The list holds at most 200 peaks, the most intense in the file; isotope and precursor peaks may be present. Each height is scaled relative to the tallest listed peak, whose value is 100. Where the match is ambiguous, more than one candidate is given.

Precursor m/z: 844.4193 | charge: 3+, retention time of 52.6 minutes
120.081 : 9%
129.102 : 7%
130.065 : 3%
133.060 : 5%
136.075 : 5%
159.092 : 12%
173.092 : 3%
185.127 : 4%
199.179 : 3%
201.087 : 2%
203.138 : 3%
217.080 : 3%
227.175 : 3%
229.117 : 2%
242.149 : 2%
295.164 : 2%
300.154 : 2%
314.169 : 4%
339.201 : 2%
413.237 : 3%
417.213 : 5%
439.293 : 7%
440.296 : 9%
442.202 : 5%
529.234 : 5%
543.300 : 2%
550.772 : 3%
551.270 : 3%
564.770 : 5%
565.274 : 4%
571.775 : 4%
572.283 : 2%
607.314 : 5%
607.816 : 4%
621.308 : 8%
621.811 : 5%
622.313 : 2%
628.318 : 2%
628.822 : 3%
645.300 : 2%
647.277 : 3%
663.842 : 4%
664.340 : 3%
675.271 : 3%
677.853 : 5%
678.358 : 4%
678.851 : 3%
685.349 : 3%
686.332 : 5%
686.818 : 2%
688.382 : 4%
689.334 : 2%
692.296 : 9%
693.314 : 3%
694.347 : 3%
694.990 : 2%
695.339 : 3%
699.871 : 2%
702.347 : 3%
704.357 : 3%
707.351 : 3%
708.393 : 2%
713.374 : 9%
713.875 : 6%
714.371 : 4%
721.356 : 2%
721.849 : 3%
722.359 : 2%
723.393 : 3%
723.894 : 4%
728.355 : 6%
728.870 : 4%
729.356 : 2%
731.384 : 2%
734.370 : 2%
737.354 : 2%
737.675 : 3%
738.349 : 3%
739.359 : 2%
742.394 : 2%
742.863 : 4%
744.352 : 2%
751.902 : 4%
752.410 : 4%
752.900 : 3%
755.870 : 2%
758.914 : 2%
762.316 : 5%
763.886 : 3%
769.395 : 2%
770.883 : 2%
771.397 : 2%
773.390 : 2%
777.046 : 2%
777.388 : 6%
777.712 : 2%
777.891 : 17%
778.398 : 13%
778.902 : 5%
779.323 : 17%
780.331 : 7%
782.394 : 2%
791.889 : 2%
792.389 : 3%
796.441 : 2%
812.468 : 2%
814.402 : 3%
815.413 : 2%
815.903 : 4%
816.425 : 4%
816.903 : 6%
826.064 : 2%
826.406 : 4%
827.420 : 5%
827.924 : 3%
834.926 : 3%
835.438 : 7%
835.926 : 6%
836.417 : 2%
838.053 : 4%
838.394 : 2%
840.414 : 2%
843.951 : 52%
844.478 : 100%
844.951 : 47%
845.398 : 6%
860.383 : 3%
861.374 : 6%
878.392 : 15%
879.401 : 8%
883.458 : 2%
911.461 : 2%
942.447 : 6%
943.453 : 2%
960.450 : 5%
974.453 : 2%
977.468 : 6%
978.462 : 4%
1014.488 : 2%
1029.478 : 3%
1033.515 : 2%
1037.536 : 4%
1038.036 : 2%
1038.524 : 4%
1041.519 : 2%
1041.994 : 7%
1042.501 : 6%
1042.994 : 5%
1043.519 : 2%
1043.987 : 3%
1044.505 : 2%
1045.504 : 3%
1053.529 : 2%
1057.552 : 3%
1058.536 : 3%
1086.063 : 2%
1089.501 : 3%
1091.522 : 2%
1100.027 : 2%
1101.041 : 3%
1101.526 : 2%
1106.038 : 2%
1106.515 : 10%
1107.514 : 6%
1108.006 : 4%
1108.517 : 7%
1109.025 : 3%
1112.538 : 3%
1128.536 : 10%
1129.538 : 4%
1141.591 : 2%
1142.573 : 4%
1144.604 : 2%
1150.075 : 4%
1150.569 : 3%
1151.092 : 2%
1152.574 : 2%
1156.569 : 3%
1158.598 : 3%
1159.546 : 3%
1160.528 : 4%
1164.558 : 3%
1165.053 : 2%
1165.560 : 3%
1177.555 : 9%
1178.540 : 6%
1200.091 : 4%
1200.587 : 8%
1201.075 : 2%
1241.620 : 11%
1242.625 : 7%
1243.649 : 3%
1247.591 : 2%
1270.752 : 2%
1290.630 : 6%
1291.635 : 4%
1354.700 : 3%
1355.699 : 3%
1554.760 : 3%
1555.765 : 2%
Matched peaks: 133.060: y1 +N, 442.202: y4 +HAT, 529.234: y5 +S, 692.296: y6 +Y, 779.323: y7 +S, 878.392: y8 +V, 977.468: y9 +V, 1106.515: y10 +E, 1177.555: y11 +A, 1290.630: y12 +L, 702.347: y13²⁺ +I, 685.349: b7, 814.402: b8 +E, 942.447: b9 +Q, 1128.536: b10 +W, 564.770: b10²⁺, 1241.620: b11 +I, 621.308: b11²⁺, 1354.700: b12 +L, 677.853: b12²⁺, 713.374: b13²⁺ +A, 1554.760: b14 +E, 777.891: b14²⁺, 827.420: b15²⁺ +V, 1045.504: b19²⁺, 1200.091: b22²⁺ +HAT, 217.080: y2-NH3, 675.271: y6-NH3, 762.316: y7-NH3, 860.383: y8-H2O, 861.374: y8-NH3, 960.450: y9-NH3, 1089.501: y10-NH3, 1159.546: y11-H2O, 1160.528: y11-NH3, 1108.517: y20-NH3²⁺, 704.357: b13-H2O²⁺, 911.461: b17-H2O²⁺, 173.092: int(AT), 185.127: int(LA), 199.179: int(IL-CO), 201.087: int(AE), 227.175: int(IL), 229.117: int(EV), 300.154: int(AEV), 314.169: int(LAE), 413.237: int(LAEV), 136.075: immonium Y, 159.092: immonium W, 565.274: b10²⁺ 13C, 621.811: b11²⁺ 13C, 622.313: b11²⁺ 13C2, 678.358: b12²⁺ 13C, 713.875: b13²⁺ 13C, 714.371: b13²⁺ 13C2, 778.398: b14²⁺ 13C, 778.902: b14²⁺ 13C2, 780.331: y7 13C, 827.924: b15²⁺ 13C, 879.401: y8 13C, 943.453: b9 13C, 1107.514: y10 13C, 1109.025: y20-NH3²⁺ 13C, 1129.538: b10 13C, 1200.587: b22²⁺ 13C, 1242.625: b11 13C, 1291.635: y12 13C, 1355.699: b12 13C, 1555.765: b14 13C
Hits:
* VKAVDGDEQWILAEVVSYSHATN | near certain
Calculated mass: 2530.2340 Da
Error: +0.8 ppm
Share of listed intensity explained: 38%
Precursor neutral mass: 2530.236 Da

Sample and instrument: Sample details: run type: standard. Acquired with HCD fragmentation. No biological sample was used; the peptides were synthesised.